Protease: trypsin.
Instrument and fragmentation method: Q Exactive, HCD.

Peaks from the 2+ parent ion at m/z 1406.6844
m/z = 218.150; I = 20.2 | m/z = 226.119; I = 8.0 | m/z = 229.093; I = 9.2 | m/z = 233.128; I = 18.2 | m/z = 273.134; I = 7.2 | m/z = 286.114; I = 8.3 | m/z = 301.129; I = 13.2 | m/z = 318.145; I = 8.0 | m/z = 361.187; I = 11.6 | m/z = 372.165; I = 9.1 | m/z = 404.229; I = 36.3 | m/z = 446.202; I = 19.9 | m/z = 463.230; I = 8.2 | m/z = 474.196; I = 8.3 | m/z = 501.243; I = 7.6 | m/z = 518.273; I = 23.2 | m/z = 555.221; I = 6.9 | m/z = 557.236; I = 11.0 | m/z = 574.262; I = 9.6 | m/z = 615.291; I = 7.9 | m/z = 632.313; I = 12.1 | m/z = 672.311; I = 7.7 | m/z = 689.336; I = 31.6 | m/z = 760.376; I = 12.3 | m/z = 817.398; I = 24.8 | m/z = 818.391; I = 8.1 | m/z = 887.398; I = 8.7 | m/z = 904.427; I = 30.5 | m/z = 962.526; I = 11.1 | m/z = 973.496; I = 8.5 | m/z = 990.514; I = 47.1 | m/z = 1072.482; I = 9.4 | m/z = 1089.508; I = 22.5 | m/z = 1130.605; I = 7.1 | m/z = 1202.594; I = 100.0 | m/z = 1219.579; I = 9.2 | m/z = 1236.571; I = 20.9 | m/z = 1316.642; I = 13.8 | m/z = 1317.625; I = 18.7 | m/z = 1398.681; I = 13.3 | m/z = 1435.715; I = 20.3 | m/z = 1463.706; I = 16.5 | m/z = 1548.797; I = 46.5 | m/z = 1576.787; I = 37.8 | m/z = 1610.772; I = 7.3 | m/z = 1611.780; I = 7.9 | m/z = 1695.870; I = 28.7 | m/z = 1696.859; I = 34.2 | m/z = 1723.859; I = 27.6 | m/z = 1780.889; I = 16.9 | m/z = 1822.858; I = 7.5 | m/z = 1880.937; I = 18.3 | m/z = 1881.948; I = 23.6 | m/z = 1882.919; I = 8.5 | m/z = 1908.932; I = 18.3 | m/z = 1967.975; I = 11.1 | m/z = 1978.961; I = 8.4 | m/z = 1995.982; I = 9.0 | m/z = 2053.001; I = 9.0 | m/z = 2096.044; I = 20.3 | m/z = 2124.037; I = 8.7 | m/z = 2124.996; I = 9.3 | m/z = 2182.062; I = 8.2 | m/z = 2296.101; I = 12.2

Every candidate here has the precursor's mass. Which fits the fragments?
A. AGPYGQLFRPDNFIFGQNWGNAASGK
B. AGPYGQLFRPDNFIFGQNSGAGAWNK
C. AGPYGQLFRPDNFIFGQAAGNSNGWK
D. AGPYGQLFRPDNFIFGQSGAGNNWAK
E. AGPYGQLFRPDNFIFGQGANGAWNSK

D; AGPYGQLFRPDNFIFGQSGAGNNWAK. b and y ions matched in the spectrum: 17 for A, 18 for B, 17 for C, 27 for D and 17 for E.

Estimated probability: 99%
Annotated peaks:
218.150	y2
404.229	y3
518.273	y4
632.313	y5
689.336	y6
760.376	y7
817.398	y8
904.427	y9
1089.508	y11
1236.571	y12
1610.772	y15
1822.858	y17
1978.961	y18
226.119	b3
446.202	b5
574.262	b6
990.514	b9
1202.594	b11
1316.642	b12
1463.706	b13
1576.787	b14
1723.859	b15
1780.889	b16
1908.932	b17
1995.982	b18
2053.001	b19
2124.037	b20
501.243	y4-NH3
615.291	y5-NH3
672.311	y6-NH3
887.398	y9-NH3
1072.482	y11-NH3
557.236	b6-NH3
973.496	b9-NH3
962.526	a9
1435.715	a13
1548.797	a14
1695.870	a15
1880.937	a17
1967.975	a18
2096.044	a20
229.093	int NN
273.134	int NW-CO
286.114	int GNN
301.129	int NW
318.145	int GPY
372.165	int NWA
474.196	int PDNF
1611.780	y15 13C
1696.859	a15 13C
1881.948	a17 13C